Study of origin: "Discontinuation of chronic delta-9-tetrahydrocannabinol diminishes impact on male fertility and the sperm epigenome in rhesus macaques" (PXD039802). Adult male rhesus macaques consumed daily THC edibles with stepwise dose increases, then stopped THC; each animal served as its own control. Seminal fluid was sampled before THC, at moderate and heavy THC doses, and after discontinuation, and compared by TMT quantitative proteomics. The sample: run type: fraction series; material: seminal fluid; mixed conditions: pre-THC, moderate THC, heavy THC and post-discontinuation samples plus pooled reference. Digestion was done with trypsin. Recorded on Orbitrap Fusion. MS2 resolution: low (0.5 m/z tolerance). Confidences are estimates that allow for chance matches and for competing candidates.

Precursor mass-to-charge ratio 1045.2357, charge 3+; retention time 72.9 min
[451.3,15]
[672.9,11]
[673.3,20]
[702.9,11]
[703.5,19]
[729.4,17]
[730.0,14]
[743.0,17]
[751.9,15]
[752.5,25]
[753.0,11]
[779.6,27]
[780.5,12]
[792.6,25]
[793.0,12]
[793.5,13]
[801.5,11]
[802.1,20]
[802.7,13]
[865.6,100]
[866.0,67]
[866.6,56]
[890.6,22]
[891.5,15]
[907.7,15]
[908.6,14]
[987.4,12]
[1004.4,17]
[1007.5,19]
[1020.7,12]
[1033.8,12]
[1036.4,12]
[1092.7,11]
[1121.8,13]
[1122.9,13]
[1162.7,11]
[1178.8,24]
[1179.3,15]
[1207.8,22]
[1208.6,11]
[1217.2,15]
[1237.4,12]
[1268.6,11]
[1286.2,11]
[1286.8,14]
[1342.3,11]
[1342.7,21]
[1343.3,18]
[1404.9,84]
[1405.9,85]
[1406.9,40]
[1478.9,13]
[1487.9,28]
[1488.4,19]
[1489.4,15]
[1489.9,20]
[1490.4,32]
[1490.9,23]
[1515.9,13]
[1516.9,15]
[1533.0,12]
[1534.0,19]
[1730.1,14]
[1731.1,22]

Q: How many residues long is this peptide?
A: 24 residues.

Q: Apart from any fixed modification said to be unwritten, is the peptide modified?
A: Yes, the peptide bears a TMTpro tag on the N-terminus and a TMTpro tag on K24.

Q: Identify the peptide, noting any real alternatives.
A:
* [TMTpro]-GISSLQTSEHGTVQPGETIQSQIK[TMTpro] 0.99

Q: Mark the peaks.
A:
451.3 y1+
672.9 b10++
743.0 b12-H2O++ or y18-H2O+++
751.9 b12++
779.6 y4+
780.5 y4+ iso1
792.6 b13-H2O++
801.5 b13++
865.6 b14++
890.6 b6+
891.5 b6+ iso1
907.7 y5+
1007.5 b17++
1020.7 y6+
1121.8 y7+
1207.8 b9+
1208.6 b9+ iso1
1286.8 y21++
1342.3 b23++
1404.9 y10+
1405.9 y10+ iso1
1515.9 y11-NH3+
1516.9 y11-NH3+ iso1
1533.0 y11+
1730.1 b14+

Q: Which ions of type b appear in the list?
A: b6, b9, b10, b12, b13, b14, b17 and b23.

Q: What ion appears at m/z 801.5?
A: That peak, m/z 801.5, is b13++: the first 13 residues (GISSLQTSEHGTV), charge 2+.

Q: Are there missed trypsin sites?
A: The peptide contains none.